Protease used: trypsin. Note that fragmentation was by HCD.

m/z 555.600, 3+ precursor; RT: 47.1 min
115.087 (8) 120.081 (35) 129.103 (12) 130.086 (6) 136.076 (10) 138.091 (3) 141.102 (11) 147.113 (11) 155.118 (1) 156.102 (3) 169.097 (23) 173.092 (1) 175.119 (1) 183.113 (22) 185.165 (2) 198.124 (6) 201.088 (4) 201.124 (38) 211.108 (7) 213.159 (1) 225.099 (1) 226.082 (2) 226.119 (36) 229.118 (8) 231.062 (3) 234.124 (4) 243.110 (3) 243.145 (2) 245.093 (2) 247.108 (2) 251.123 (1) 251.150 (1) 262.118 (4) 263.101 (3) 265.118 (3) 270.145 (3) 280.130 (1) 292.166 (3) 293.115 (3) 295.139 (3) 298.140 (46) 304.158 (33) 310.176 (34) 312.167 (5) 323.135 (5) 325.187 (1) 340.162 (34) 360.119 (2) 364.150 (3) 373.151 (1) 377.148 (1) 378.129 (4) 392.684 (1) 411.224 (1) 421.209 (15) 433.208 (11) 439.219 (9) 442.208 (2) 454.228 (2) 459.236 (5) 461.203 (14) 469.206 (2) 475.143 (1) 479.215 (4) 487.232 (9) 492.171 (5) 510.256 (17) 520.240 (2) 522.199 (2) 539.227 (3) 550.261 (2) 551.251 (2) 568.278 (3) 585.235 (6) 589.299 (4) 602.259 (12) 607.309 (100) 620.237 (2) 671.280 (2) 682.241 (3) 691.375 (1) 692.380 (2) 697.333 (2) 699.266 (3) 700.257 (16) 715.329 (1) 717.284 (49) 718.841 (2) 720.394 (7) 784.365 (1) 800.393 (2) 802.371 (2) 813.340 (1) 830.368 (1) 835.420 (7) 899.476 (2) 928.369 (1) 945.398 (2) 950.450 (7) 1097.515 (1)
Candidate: EVPQNFDDIPAEYK [99%]
Formula: C75H109N17O26; Monoisotopic mass: 1663.7730 Da; Intensity explained: 82%; Backbone bonds with an ion: 11 of 13; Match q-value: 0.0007
Explained peaks:
y5 607.309
int. PQNFDD 717.284
int. PAE 298.140
a2 201.124
int. PQ 226.119
immonium F 120.081
y2 310.176
int. PQN 340.162
y5²⁺ 304.158
int. PA 169.097
y4 510.256
y3-H2O 421.209
int. PAEY 461.203
y1-H2O 129.103
int. PQNFD 602.259
y1 147.113
int. PA-CO 141.102
immonium Y 136.076
y3 439.219
int. PQNF 487.232
b2 229.118
y7 835.420
y8 950.450
b2-H2O 211.108
y6 720.394
int. PQ-CO 198.124
y1-NH3 130.086
int. NFDD 492.171
y5-H2O 589.299
int. FDD 378.129
int. NF-CO 234.124
int. AE 201.088
int. NF 262.118
y2-H2O 292.166
b5 568.278
int. FD 263.101
int. AEY 364.150
int. EY 293.115
int. DD 231.062
int. QN 243.110
int. EY-CO 265.118
a7 802.371
b6-H2O 697.333
b5-NH3 551.251
b4 454.228
y12²⁺ 718.841
b8 945.398
b5-H2O 550.261
int. AE-CO 173.092
int. VPQ 325.187
b8-NH3 928.369
b7-NH3 813.340
int. NFD 377.148
int. PAE-H2O 280.130
b7 830.368
int. IPAE 411.224
y9 1097.515